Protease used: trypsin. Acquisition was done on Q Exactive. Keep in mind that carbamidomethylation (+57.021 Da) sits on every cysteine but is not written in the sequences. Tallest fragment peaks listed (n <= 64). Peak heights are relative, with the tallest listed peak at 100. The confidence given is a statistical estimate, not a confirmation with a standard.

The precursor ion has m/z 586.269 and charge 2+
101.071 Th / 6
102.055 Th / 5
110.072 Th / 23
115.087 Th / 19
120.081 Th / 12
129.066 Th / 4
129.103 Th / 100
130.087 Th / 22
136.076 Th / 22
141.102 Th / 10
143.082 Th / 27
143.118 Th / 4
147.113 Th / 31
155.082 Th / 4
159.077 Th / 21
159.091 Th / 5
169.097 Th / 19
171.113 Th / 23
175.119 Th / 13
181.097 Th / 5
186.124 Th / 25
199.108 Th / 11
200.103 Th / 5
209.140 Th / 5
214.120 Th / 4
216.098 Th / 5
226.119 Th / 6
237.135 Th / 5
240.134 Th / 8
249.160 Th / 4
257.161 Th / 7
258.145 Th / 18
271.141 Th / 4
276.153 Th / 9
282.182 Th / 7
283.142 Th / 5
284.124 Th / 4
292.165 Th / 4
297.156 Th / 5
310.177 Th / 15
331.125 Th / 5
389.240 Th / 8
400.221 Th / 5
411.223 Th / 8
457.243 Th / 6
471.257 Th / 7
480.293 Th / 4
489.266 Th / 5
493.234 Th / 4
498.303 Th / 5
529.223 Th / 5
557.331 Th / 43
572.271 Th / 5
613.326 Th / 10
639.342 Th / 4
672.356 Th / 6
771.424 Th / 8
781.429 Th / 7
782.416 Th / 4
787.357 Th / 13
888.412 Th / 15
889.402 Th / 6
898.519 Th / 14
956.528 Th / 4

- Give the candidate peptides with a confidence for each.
    DAPTSQDFYK	99%

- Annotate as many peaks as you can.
  101.07 [imm(Q)]; 120.08 [imm(F)]; 129.10 [y1-H2O]; 130.09 [y1-NH3]; 136.08 [imm(Y)]; 147.11 [y1]; 159.08 [a2]; 284.12 [b3]; 292.17 [y2-H2O]; 310.18 [y2]; 331.13 [internal SQD]; 457.24 [y3]; 493.23 [y8 2+]; 529.22 [internal PTSQD]; 572.27 [y4]; 787.36 [y6]; 888.41 [y7]

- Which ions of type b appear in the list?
  b3.

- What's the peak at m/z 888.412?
  The m/z 888.412 peak is y7, meaning the last 7 residues (TSQDFYK), charge 1+.

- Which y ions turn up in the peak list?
  y1, y2, y3, y4, y6, y7 and y8.

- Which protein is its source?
  Myosin-1 (myo-1, Q7SDM3), residues 941 to 950.